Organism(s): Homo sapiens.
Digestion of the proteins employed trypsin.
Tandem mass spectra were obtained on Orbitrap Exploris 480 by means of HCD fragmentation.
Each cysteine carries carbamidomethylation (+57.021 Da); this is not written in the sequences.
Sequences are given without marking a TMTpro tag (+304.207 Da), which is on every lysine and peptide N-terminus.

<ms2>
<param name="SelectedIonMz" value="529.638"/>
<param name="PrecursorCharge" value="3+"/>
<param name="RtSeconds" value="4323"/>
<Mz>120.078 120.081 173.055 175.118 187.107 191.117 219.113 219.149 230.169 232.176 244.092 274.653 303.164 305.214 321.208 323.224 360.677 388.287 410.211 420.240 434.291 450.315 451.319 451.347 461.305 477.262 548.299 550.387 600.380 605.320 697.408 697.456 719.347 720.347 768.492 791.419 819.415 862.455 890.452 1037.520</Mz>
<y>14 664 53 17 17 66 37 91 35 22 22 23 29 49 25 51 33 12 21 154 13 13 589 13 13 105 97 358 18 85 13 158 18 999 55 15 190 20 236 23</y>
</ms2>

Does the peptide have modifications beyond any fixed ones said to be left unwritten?
No, nothing to report.

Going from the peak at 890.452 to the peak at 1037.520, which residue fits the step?
The spacing of 147.068 matches phenylalanine (F), whose residue mass is 147.068.

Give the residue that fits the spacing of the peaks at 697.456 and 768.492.
Peak-to-peak difference 71.036; matches alanine (A), residue mass 71.037.

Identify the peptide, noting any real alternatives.
DGAGDVAFVK, near certain

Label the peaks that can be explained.
120.081 is imm(F), 173.055 is GD internal, 191.117 is AF-CO internal, 219.113 is AF internal, 244.092 is AGD internal, 305.214 is intact tag, 420.240 is b1, 451.319 is y1, 477.262 is b2, 548.299 is b3, 550.387 is y2, 605.320 is b4, 697.456 is y3, 720.347 is b5, 768.492 is y4, 791.419 is a6, 819.415 is b6, 862.455 is a7, 890.452 is b7, 1037.520 is b8

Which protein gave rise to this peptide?
Serotransferrin (TF, P02787), residues 216 to 225.

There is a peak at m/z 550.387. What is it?
The signal at m/z 550.387 corresponds to y2, namely the last 2 residues (VK), charge 1+.

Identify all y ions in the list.
y1, y2, y3 and y4.